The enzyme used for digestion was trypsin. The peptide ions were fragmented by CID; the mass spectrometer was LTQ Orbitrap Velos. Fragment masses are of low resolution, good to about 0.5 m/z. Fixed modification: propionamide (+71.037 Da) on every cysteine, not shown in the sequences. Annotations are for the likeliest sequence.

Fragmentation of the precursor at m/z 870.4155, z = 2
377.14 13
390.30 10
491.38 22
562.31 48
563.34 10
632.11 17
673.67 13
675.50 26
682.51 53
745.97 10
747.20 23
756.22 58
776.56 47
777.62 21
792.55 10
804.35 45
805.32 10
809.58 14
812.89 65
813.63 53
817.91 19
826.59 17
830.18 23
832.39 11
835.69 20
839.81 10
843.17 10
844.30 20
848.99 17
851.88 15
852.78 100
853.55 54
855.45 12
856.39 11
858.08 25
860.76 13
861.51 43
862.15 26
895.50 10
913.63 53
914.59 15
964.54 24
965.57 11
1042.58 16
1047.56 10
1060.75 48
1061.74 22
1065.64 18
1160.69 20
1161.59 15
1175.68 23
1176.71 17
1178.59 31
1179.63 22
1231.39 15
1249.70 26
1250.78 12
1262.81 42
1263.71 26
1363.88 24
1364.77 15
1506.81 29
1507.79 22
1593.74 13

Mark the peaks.
390.30 y4; 491.38 y5; 562.31 y6; 675.50 y7; 776.56 y8; 913.63 y9; 1060.75 y10; 1175.68 y11; 1262.81 y12; 632.11 y12(2+); 1363.88 y13; 682.51 y13(2+); 756.22 y14(2+); 812.89 y15(2+); 377.14 b3; 964.54 b8; 1065.64 b9; 1178.59 b10; 1249.70 b11; 1506.81 b14; 1593.74 b15; 1047.56 b9-H2O; 1160.69 b10-H2O; 861.51 parent-H2O(2+); 563.34 y6 13C; 777.62 y8 13C; 914.59 y9 13C; 965.57 b8 13C; 1061.74 y10 13C; 1176.71 y11 13C; 1179.63 b10 13C; 1250.78 b11 13C; 1263.71 y12 13C; 1364.77 y13 13C; 1507.79 b14 13C

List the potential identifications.
DNFTSDFHTIATGVSK
ID confidence: high
Also possible: n/a